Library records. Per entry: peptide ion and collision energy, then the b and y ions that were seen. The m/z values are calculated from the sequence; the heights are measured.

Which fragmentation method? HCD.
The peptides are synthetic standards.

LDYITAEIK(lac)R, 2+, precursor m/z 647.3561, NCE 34
175.119	20	y1
229.118	26	b2
375.235	6	y2
392.182	21	b3
488.319	10	y3
505.266	1	b4
617.362	15	y4
688.399	29	y5
789.446	100	y6
902.531	27	y7
1065.594	16	y8
1180.621	10	y9

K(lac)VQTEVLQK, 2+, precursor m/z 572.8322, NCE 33
147.113	23	y1
244.166	1	y4(2+)
275.171	27	y2
300.192	45	b2
388.255	40	y3
428.250	20	b3
487.324	22	y4
529.298	5	b4
616.366	15	y5
658.341	8	b5
717.414	47	y6
757.409	8	b6
845.473	100	y7
870.493	3	b7
944.541	36	y8

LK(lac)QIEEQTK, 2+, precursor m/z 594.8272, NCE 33
147.113	21	y1
248.160	19	y2
314.207	67	b2
376.219	12	y3
407.221	1	b6(2+)
442.266	28	b3
505.262	28	y4
538.285	17	y8(2+)
555.350	3	b4
634.304	44	y5
747.388	68	y6
875.447	100	y7
1075.563	20	y8

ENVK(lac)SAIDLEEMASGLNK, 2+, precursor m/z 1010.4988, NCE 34
147.113	46	y1
244.093	100	b2
261.156	31	y2
343.161	27	b3
374.240	9	y3
431.261	30	y4
518.293	54	y5
543.277	12	b4
589.330	50	y6
720.371	20	y7
849.413	27	y8
978.456	20	y9
1091.540	16	y10
1206.567	36	y11
1300.627	15	b11
1319.651	19	y12
1390.688	16	y13
1477.720	22	y14

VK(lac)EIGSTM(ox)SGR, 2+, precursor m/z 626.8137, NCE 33
175.119	2	y1
232.140	2	y2
284.131	1	y5(2+)
300.192	76	b2
319.172	5	y3
356.158	1	y7(2+)
412.700	1	y8(2+)
429.234	56	b3
466.208	3	y4
542.318	3	b4
567.255	7	y5
577.280	9	y10(2+)
599.340	1	b5
654.288	13	y6
686.372	1	b6
711.309	76	y7
824.393	61	y8
953.436	100	y9
1078.509	1	b10
1153.552	5	y10

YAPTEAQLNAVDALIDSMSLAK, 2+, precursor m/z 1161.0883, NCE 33
147.113	25	y1
218.150	52	y2
235.108	24	b2
331.234	35	y3
332.160	12	b3
418.266	76	y4
549.307	30	y5
562.251	20	b5
633.288	16	b6
636.339	100	y6
751.365	91	y7
761.346	13	b7
864.450	57	y8
874.430	8	b8
977.534	36	y9
1048.571	59	y10
1163.598	75	y11
1262.666	65	y12
1333.703	54	y13
1447.746	62	y14
1560.830	28	y15
1688.889	9	y16
1759.926	9	y17

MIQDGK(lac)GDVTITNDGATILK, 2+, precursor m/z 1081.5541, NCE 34
147.113	32	y1
260.197	35	y2
373.281	15	y3
474.329	36	y4
545.366	7	y5
602.387	70	y6
717.414	25	y7
831.457	29	y8
932.505	89	y9
1045.589	37	y10
1146.636	93	y11
1245.705	31	y12
1360.732	20	y13
1417.753	100	y14

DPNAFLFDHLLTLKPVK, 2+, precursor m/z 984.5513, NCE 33
147.113	46	y1
213.087	18	b2
246.181	8	y2
327.130	33	b3
343.234	100	y3
398.167	48	b4
471.329	14	y4
545.235	28	b5
658.320	12	b6
685.461	7	y6
712.437	6	y12(2+)
1048.688	8	y9

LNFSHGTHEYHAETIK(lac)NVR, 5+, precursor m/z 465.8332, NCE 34
175.119	80	y1
228.134	25	b2
274.187	36	y2
294.677	10	y4(2+)
351.219	7	y5(2+)
388.230	100	y3
441.867	7	b11(3+)
465.546	5	b12(3+)
466.264	44	y7(2+)
512.236	7	b9(2+)
588.346	74	y4
662.297	9	b11(2+)
697.815	9	b12(2+)
701.430	11	y5
762.337	23	b13(2+)
802.478	7	y6
812.861	5	b14(2+)
1023.464	7	b9
1186.528	8	b10

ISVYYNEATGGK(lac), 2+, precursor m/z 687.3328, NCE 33
201.123	38	b2
300.192	10	b3
456.209	1	y8(2+)
463.255	2	b4
537.741	4	y9(2+)
587.275	1	y10(2+)
634.304	20	y6
748.347	53	y7
911.411	98	y8
940.441	1	b8
1074.474	100	y9
1155.532	2	b11
1173.542	29	y10
1260.574	39	y11

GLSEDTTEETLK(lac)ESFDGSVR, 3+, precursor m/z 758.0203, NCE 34
171.113	15	b2
175.119	20	y1
258.145	9	b3
274.187	4	y2
340.672	2	y6(2+)
361.219	3	y3
384.188	1	y7(2+)
387.187	2	b4
418.241	70	y4
502.214	3	b5
533.268	38	y5
548.767	7	y9(2+)
603.262	5	b6
680.336	37	y6
704.310	2	b7
767.368	96	y7
833.352	3	b8
896.411	100	y8
962.395	3	b9
1063.443	6	b10
1096.527	57	y9
1176.527	5	b11
1209.611	13	y10
1310.659	8	y11
1439.701	5	y12
1568.744	3	y13
1669.792	1	y14